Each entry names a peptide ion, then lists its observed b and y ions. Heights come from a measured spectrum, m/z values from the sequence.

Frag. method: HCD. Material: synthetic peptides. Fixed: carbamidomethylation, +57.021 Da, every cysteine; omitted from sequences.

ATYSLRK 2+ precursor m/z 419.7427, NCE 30
147.113 68 y1
173.092 29 b2
303.214 8 y2
333.700 31 y5^2+
384.224 26 y6^2+
416.298 19 y3
503.330 80 y4
666.393 100 y5
692.373 10 b6
767.441 11 y6

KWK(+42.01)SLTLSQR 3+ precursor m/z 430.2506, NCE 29
175.119 12 y1
252.150 4 y4^2+
286.663 2 b4^2+
303.178 10 y2
315.182 4 b2
390.210 100 y3
393.729 6 b6^2+
485.287 8 b3
503.294 59 y4
572.319 14 b4
604.341 34 y5
685.403 7 b5
717.425 3 y6
786.451 14 b6
804.457 6 y7

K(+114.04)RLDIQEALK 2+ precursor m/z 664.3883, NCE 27
147.113 67 y1
260.197 52 y2
331.234 33 y3
399.246 5 b2
434.754 22 b6^2+
460.277 14 y4
499.275 64 b7^2+
534.793 98 b8^2+
588.335 5 y5
591.336 23 b9^2+
627.357 48 b4
701.419 30 y6
740.441 16 b5
868.500 22 b6
929.530 5 y8
997.543 50 b7
1068.580 100 b8
1181.664 84 b9

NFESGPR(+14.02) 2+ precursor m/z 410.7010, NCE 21
189.135 2 y1
262.119 31 b2
286.187 4 y2
343.209 16 y3
353.680 12 y6^2+
391.161 14 b3
430.241 57 y4
559.283 100 y5
706.352 6 y6

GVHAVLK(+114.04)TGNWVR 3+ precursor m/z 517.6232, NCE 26
157.097 2 b2
175.119 14 y1
274.187 11 y2
294.156 21 b3
365.193 18 b4
366.693 8 y6^2+
410.245 35 b7^2+
460.267 30 y3
460.769 22 b8^2+
464.262 31 b5
487.762 22 y7^2+
489.280 7 b9^2+
544.304 15 y8^2+
546.301 3 b10^2+
574.310 27 y4
577.346 41 b6
593.838 4 y9^2+
629.357 14 y10^2+
631.331 88 y5
639.341 4 b11^2+
688.875 4 b12^2+
697.886 16 y11^2+
732.379 100 y6
819.484 6 b7
974.517 4 y7
977.553 1 b9
1087.601 2 y8

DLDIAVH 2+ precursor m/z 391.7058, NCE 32
156.077 100 y1
229.118 34 b2
255.145 23 y2
326.182 17 y3
344.145 5 b3
439.266 10 y4
554.293 20 y5

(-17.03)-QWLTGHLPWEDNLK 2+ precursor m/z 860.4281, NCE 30
147.113 10 y1
260.197 7 y2
298.119 3 b2
374.240 11 y3
411.203 6 b3
489.267 10 y4
512.250 7 b4
569.272 2 b5
576.296 6 y9^2+
604.807 7 y10^2+
618.309 8 y5
655.330 10 y11^2+
706.331 57 b6
711.872 7 y12^2+
787.375 3 b13^2+
804.389 6 y6
819.415 50 b7
901.441 100 y7
916.468 2 b8
1014.525 26 y8
1102.547 5 b9
1151.584 6 y9
1208.606 9 y10
1231.589 6 b10
1309.654 5 y11
1346.616 7 b11
1460.659 9 b12
1573.743 4 b13

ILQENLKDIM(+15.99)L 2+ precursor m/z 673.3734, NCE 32
132.102 27 y1
227.175 98 b2
279.137 100 y2
355.234 46 b3
392.221 10 y3
477.766 11 b8^2+
484.277 10 b4
560.289 14 y9^2+
598.320 23 b5
635.343 83 y5
748.427 41 y6
839.499 6 b7
862.470 73 y7
954.525 99 b8
991.513 100 y8
1067.609 52 b9
1119.571 68 y9
1232.656 27 y10

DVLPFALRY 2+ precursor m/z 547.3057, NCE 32
182.081 11 y1
215.103 38 b2
328.187 3 b3
338.182 2 y2
383.716 40 y6^2+
425.239 1 b4
440.258 4 y7^2+
451.266 2 y3
522.303 14 y4
572.308 3 b5
669.372 17 y5
766.425 100 y6
879.509 10 y7

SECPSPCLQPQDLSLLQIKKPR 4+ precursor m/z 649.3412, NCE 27
217.082 4 b2
272.172 3 y2
377.113 9 b3
400.267 4 y3
512.647 31 y13^3+
528.362 2 y4
541.856 3 y9^2+
561.197 5 b5
598.398 3 y10^2+
641.446 1 y5
655.911 8 y11^2+
658.250 1 b6
678.722 15 y17^3+
707.733 2 y18^3+
719.941 5 y12^2+
740.084 5 y19^3+
768.467 100 y13^2+
793.428 3 y20^3+
818.281 11 b7
832.496 4 y14^2+
882.588 1 y7
889.038 2 y15^2+
931.365 4 b8
1017.580 3 y17^2+
1059.423 4 b9
1082.704 2 y9
1310.815 1 y11